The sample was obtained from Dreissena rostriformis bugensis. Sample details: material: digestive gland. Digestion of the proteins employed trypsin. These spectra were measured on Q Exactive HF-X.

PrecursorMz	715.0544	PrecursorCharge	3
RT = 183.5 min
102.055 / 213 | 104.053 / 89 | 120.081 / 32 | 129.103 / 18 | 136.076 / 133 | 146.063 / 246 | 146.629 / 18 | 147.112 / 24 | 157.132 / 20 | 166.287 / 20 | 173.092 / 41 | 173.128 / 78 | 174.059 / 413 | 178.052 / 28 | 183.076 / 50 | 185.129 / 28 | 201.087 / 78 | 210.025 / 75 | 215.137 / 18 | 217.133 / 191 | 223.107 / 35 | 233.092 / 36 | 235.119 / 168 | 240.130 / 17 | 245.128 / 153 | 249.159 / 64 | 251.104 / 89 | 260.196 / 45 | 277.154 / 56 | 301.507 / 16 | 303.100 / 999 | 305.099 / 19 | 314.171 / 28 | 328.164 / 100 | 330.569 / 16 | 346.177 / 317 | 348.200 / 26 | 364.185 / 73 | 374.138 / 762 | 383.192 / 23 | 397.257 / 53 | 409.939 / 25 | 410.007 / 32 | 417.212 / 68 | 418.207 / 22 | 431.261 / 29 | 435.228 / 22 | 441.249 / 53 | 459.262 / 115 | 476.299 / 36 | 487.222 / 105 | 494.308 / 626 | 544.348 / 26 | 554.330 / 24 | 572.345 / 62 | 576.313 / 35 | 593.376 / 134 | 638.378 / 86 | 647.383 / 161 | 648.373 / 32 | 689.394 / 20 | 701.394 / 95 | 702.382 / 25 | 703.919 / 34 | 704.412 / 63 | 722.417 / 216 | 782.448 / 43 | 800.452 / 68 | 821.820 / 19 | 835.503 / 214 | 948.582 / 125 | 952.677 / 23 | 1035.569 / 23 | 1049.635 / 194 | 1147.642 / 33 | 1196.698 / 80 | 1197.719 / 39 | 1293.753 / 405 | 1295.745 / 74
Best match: [+42.0106]-MEALYSIPFTLLEVPHLK
Match probability: 99%
Elemental formula: C102H159N21O27S | Theoretical neutral mass: 2142.1435 Da | Cleavages seen: 16 of 17 | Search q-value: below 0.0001 | Source protein: Oligosaccharyltransferase complex subunit (DPMN_148156, A0A9D4F919) | Position in protein: 1-18 | Observed mass: 2142.141 Da
What each peak is: b2 at 303.100, b3 at 374.138, y4 at 494.308, b1 at 174.059, y11 at 1293.753, internal PFT at 346.177, a1 at 146.063, y6 at 722.417, y7 at 835.503, immonium E at 102.055, y9 at 1049.635, internal PF-CO at 217.133, internal PH at 235.119, y11 2+ at 647.383, internal PF at 245.128, y5 at 593.376, immonium Y at 136.076, y8 at 948.582, internal IPFT at 459.262, b4 at 487.222, internal PFT-H2O at 328.164, immonium M at 104.053, internal YS at 251.104, y11-H2O 2+ at 638.378, y10 at 1196.698, internal EA at 201.087, internal LYS at 364.185, internal LY-CO at 249.159, y6-H2O at 704.412, internal PFTLL at 572.345, internal LY at 277.154, y3 at 397.257, internal EA-H2O at 183.076, y2 at 260.196, internal EA-CO at 173.092, internal YS-H2O at 233.092, y4-H2O at 476.299, internal YS-CO at 223.107, y12 2+ at 703.919, immonium F at 120.081, internal AL at 185.129, internal EAL at 314.171, internal PHL at 348.200, y1 at 147.112, internal AL-CO at 157.132, y1-H2O at 129.103, internal TL at 215.137